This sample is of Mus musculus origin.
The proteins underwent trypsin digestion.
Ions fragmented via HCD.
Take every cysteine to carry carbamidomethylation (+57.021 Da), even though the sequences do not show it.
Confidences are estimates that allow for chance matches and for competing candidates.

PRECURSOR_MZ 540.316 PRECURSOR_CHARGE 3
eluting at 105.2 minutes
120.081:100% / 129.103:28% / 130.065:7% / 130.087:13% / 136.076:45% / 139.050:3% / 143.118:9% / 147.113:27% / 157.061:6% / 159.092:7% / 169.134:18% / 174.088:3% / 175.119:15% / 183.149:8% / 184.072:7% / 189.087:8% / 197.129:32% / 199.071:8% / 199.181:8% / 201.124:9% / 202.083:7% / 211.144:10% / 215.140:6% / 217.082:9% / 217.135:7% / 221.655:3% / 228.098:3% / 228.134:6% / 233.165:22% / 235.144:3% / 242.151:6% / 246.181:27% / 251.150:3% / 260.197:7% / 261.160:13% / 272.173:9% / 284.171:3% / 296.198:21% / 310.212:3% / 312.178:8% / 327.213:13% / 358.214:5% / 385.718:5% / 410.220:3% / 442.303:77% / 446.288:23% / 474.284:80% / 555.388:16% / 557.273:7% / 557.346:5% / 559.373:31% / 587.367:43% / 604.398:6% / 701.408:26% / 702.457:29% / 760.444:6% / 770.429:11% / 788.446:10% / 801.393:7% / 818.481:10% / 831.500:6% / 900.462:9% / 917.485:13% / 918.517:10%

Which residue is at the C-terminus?
K, that is, lysine.

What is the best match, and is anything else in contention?
RGLFINSEFLPVVK [confident, 99%]

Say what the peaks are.
| m/z | ion |
|---|---|
| 120.081 | immonium F |
| 129.103 | y1-H2O |
| 130.087 | y1-NH3 |
| 147.113 | y1 |
| 169.134 | internal PV-CO |
| 174.088 | internal NS-CO |
| 183.149 | internal LP-CO |
| 184.072 | internal NS-H2O |
| 189.087 | internal SE-CO |
| 197.129 | internal PV |
| 199.071 | internal SE-H2O |
| 202.083 | internal NS |
| 211.144 | internal LP |
| 217.082 | internal SE |
| 221.655 | y4++ |
| 228.134 | internal IN |
| 233.165 | internal LF-CO |
| 246.181 | y2 |
| 261.160 | internal LF |
| 296.198 | internal PVV |
| 310.212 | internal LPV |
| 327.213 | b3 |
| 358.214 | internal FLP |
| 385.718 | b7-H2O++ |
| 442.303 | y4 |
| 446.288 | a4 |
| 474.284 | b4 |
| 555.388 | y5 |
| 559.373 | a5 |
| 587.367 | b5 |
| 701.408 | b6 |
| 702.457 | y6 |
| 760.444 | a7 |
| 770.429 | b7-H2O |
| 788.446 | b7 |
| 831.500 | y7 |
| 900.462 | b8-NH3 |
| 917.485 | b8 |

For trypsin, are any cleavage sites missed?
It contains 1, located after R1.

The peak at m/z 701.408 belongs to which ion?
The peak at m/z 701.408 is assigned to b6, which represents the first 6 residues (RGLFIN), charge 1+.